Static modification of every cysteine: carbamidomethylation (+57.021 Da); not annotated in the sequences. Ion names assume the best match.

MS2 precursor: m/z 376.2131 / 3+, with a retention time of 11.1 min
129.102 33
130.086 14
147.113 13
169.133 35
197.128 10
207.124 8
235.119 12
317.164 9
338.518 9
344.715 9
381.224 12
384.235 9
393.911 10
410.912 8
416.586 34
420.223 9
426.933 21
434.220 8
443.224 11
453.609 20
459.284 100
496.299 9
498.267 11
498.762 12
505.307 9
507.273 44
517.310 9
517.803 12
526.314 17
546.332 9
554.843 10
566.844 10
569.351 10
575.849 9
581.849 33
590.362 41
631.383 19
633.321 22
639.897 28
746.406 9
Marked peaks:
m/z 147.113: y1
m/z 381.224: y3
m/z 507.273: y9^2+
m/z 338.518: y9^3+
m/z 746.406: b7
m/z 129.102: y1-18
m/z 130.086: y1-17
m/z 498.762: y9-17^2+
Candidate: LPRHNGAPHK 0.90
Mods: none
Elemental formula: C49H79N19O12
Mass error: +1.7 ppm
Matched intensity: 20%
Neutral mass: 1125.617 Da

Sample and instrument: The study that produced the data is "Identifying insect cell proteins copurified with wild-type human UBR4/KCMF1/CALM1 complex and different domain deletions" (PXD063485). Sample: Trichoplusia ni. Human UBR4/KCMF1/CALM1 E4 ubiquitin ligase complexes (wild type and deletions of the KCMF1 ZZ-DZB domain, the UBR4 BS2 domain or the UBR4 UBL domain) were purified from insect cells. LC-MS identified insect proteins that copurify with the complexes, looking for proteins lost on domain deletion. Digests with three proteases were used to map the native N-termini of the copurified proteins. Each run is a combined search result covering several complex variants. Sample details: strain: High Five cells; material: purified recombinant human UBR4/KCMF1/CALM1 complex with copurified insect proteins; extract: HisTrap affinity and size-exclusion purification. Digestion of the proteins employed trypsin. The instrument was Orbitrap Exploris 480, and the fragmentation method was HCD.